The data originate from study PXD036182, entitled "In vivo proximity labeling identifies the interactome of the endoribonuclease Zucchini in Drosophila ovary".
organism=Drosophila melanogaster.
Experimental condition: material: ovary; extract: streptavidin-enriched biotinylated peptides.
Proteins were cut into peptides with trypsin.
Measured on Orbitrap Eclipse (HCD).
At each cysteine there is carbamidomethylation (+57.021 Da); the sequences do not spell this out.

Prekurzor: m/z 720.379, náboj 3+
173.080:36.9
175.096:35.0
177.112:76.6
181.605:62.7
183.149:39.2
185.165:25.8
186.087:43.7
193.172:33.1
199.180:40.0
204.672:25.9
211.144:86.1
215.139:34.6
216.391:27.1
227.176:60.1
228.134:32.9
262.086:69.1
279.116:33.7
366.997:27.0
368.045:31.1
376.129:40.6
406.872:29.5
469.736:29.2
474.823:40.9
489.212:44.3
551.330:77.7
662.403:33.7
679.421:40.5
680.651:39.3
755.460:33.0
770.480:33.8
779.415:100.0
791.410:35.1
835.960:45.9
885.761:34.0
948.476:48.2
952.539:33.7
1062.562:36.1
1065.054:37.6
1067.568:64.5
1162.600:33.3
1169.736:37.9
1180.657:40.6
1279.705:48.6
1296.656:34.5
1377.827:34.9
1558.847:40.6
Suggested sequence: TCNLIFMVLDCLKPLGHK
Match confidence: 0.99
Share of listed intensity explained: 32%
Bond coverage: 10 of 17
Species: Drosophila melanogaster
Neutral mass: 2158.115 Da
Order taken from the database: T1-C2, F6-M7, C11-L12, P14-K18
Peak identities: 262.086 = b2, 376.129 = b3, 489.212 = b4, 551.330 = y5, 662.403 = y6-NH3, 679.421 = y6, 779.415 = y13^2, 835.960 = y14^2, 952.539 = y8, 1067.568 = y9, 1180.657 = y10, 1279.705 = y11